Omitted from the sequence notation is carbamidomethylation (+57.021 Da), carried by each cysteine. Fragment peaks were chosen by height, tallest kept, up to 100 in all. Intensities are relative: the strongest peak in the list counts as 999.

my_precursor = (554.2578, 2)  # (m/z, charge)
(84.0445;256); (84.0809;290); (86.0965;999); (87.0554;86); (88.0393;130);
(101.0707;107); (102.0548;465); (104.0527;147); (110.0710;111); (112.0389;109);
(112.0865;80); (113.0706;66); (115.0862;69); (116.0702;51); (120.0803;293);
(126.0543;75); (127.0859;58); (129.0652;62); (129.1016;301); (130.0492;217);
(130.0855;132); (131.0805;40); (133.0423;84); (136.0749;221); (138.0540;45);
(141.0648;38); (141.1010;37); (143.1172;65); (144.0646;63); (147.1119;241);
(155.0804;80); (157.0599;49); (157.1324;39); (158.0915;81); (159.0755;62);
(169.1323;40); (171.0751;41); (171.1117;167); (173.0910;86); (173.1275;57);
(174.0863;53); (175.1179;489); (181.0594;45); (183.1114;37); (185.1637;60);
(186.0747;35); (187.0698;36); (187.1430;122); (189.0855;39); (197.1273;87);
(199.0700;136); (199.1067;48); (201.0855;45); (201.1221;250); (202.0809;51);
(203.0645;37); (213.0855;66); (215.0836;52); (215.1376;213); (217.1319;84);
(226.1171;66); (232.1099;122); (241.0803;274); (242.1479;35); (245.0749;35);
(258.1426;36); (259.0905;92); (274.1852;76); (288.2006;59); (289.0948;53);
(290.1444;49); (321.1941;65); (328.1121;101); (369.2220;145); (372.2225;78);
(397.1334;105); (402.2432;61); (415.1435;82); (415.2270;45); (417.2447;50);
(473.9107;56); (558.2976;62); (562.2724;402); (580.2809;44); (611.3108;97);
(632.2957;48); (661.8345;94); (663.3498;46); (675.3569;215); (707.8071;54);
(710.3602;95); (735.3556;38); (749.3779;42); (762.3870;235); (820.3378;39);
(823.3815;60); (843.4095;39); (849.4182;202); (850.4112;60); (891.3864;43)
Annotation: 175.1179: y1 +R; 274.1852: y2 +V; 402.2432: y3 +Q; 562.2724: y4 +C; 675.3569: y5 +I; 762.3870: y6 +S; 849.4182: y7 +S; 130.0492: b1 +[Acetyl]-S; 259.0905: b2 +E; 158.0915: y1-17; 241.0803: b2-18; 328.1121: b3-18; 415.1435: b4-18; 102.0548: a1; 84.0445: Imm-E-18; 86.0965: Imm-L/I; 101.0707: Imm-Q; 112.0865: Imm-R-17; 133.0423: Imm-C(cam)
Candidate: [Acetyl]-SESSICQVR (99%)
PTMs: acetylation on the N-terminus
Explained intensity: 40%
Cleavages seen: 8 of 8
Species: Sparus aurata
Observed mass: 1106.501 Da
Stretches of unproven order: none

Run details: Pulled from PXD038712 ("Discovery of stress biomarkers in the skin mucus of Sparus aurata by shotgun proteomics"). The sample derives from Sparus aurata. enzyme=trypsin. Spectrometer: Q Exactive.